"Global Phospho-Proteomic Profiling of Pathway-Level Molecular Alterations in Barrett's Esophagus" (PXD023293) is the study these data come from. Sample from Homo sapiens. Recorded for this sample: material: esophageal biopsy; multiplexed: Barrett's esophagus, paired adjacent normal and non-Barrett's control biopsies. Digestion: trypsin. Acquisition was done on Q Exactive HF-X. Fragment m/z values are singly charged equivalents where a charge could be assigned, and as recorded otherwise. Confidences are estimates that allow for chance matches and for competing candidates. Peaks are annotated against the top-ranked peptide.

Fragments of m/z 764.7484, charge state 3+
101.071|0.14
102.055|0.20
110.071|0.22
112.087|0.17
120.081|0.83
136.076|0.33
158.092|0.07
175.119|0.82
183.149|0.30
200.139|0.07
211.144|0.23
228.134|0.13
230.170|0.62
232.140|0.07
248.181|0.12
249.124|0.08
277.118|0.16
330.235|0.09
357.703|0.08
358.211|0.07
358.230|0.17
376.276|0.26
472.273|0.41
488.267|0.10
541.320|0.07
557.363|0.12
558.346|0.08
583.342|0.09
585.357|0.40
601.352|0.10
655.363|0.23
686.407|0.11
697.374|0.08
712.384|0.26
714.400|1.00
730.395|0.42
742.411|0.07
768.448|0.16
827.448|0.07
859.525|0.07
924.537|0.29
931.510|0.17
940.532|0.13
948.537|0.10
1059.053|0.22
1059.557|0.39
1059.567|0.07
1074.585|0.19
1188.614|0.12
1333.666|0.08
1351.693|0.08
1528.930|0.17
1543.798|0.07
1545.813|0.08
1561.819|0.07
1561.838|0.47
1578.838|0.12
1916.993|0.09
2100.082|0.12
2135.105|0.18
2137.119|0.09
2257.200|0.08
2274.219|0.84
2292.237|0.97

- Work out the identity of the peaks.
  101.07 immonium Q
102.06 immonium E
112.09 immonium R-NH3
120.08 immonium F
136.08 immonium Y
158.09 y1-NH3
175.12 y1
200.14 int(NL-CO)
228.13 int(NL)
230.17 whole tag
249.12 int(FE-CO)
277.12 int(FE)
330.24 a1
358.23 b1
472.27 b2
541.32 y4-NH3
557.36 a3
558.35 y4
585.36 b3
655.36 y5-NH3
686.41 a4
697.37 b4-NH3
714.40 b4
768.45 y6-NH3
827.45 b5
931.51 y7-NH3
940.53 b6
948.54 y7
1059.57 b15²⁺
1188.61 y9-NH3
1561.82 y12-NH3
1578.84 y12
1916.99 y15-H2O
2292.24 precursor

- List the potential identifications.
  {"(tmt)-QNLEP(ox)LFEQYINNLRR": "90%"}

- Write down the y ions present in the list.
  y1, y4, y7 and y12.

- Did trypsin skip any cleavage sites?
  1: after R15.